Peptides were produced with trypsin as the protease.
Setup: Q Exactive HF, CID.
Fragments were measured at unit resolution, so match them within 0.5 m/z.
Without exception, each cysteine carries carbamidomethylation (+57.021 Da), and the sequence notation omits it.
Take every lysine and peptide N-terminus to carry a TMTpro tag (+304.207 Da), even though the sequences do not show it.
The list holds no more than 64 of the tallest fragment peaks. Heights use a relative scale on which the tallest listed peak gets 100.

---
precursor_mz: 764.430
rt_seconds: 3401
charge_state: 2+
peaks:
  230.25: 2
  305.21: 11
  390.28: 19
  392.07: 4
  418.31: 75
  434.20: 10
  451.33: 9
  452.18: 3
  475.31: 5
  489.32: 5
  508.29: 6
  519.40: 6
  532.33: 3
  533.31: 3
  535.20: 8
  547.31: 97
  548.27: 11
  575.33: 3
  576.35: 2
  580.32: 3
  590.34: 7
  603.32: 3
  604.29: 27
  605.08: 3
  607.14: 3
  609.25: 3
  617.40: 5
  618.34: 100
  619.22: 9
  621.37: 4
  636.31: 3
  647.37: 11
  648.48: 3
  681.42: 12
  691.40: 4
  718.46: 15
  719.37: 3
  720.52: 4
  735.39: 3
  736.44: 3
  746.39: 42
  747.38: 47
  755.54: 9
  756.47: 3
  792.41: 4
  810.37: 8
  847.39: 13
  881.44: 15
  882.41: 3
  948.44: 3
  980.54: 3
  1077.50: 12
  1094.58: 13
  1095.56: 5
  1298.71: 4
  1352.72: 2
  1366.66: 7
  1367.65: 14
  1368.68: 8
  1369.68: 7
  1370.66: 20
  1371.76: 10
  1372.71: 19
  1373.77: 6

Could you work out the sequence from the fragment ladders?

From precursor m/z 764.430 and charge 2+, the neutral mass comes to 1526.845 Da.

y ladder (C-terminus first), start = water + proton (19.018):
y1 451.33: +432.31 = K(+304.21)
y2 580.32: +128.99 = E
y3 681.42: +101.10 = T
y4 810.37: +128.95 = E
y5 881.44: +71.07 = A
y6 980.54: +99.10 = V
y7 1094.58: +114.04 = N
From the last y ion up to MH+: 433.27 = E with the terminal +304.21

b ions, from the N-terminus, starting at a proton (1.007):
b1 434.20: +433.19 = E with the terminal +304.21
b2 548.27: +114.07 = N
b3 647.37: +99.10 = V
b4 718.46: +71.09 = A
b5 847.39: +128.93 = E
b6 948.44: +101.05 = T
b7 1077.50: +129.06 = E
Subtracting water and the last b ion from MH+: 432.34 = K(+304.21)

The matching sequence is ENVAETEK, which has a calculated mass of 1526.844 Da.

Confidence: very high, 99%
Fragment matches: 881.44: y5 | 718.46: b4 | 1094.58: y7 | 847.39: b5 | 1077.50: b7 | 681.42: y3 | 647.37: b3 | 548.27: b2 | 434.20: b1 | 451.33: y1 | 755.54: precursor-H2O++ | 810.37: y4 | 1095.56: y7 M+1 | 792.41: y4-H2O | 452.18: y1 M+1 | 719.37: b4 M+1 | 980.54: y6 | 648.48: b3 M+1 | 948.44: b6 | 882.41: y5 M+1 | 580.32: y2